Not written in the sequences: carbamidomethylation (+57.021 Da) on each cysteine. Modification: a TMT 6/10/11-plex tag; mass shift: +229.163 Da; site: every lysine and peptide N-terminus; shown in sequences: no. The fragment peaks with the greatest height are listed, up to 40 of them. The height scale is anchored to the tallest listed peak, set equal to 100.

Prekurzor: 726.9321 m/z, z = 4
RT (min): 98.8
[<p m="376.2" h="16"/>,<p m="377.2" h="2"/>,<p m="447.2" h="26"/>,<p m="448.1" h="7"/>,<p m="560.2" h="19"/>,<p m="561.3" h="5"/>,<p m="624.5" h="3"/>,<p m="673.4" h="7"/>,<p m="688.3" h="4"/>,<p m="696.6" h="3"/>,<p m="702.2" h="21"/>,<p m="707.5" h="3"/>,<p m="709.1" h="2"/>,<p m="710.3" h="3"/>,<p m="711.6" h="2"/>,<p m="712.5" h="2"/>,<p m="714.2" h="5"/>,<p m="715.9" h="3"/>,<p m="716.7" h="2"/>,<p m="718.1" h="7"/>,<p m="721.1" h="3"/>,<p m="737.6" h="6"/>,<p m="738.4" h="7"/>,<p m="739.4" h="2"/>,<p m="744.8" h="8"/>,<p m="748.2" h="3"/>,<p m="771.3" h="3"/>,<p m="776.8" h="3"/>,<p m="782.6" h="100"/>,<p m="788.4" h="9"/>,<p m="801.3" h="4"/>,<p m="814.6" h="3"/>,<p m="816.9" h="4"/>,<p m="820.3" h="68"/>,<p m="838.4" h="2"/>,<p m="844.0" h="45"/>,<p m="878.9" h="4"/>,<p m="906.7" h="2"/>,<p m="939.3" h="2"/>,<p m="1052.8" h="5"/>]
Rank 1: AIVHAVGQELQVTGPFNLQLIAK (prob. 0.99)
Modified residues: only the fixed ones | Chemical formula: C128[13C]8H224N32[15N]2O35 | Calculated mass: 2903.7002 Da | Error: -0.3 ppm | Bonds covered: 9 of 22 | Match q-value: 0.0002 | Source protein: Multifunctional protein CAD (Cad, B2RQC6) | Protein positions: 1184-1206 | Taxon: Mus musculus | Order taken from the database: A1-V6, G7-Q11, P15-Q19
Identified fragments:
| m/z | ion |
|---|---|
| 376.2 | y1 |
| 377.2 | y1 M+1 |
| 447.2 | y2 |
| 448.1 | y2 M+1 |
| 560.2 | y3 |
| 561.3 | y3 M+1 |
| 673.4 | y4 |
| 688.3 | b11 2+ |
| 715.9 | y11 2+ |
| 788.4 | b13 2+ |
| 816.9 | b14 2+ |
| 820.3 | b6 |

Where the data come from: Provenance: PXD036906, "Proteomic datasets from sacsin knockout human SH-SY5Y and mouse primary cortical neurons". Sample organism: Mus musculus. Protein digestion was performed with trypsin. Method used for fragmentation: CID. Fragment masses are of low resolution, good to about 0.5 m/z.